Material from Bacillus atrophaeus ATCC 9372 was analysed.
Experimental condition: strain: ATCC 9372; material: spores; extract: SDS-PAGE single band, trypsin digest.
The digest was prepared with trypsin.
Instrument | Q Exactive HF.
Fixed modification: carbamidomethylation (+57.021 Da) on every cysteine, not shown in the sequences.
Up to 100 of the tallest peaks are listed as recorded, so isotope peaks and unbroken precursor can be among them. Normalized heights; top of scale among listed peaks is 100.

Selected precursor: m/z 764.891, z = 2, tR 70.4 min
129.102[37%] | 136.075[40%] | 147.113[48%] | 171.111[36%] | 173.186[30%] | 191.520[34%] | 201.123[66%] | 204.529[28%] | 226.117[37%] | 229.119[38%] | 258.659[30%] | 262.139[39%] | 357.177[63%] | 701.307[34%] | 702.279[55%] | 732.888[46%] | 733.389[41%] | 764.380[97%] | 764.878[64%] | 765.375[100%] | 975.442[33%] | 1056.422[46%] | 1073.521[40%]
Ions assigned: 147.11: y_1 +K, 262.14: y_2 +D, 1073.52: y_9, 229.12: b_2 +DI, 357.18: b_3 +Q, 129.10: y_1-H2O, 201.12: a_2, 732.89: precursor-CH4SO++, 733.39: precursor-CH4SO++ 13C
Rank 1: DIQVHETLM[+15.9949]AIDK (fairly confident)
Monoisotopic mass: 1527.7603 Da
Matched intensity: 39%
Bonds covered: 5 of 12
Organism: Bacillus atrophaeus
Order taken from the database: D1-I2, H5-I11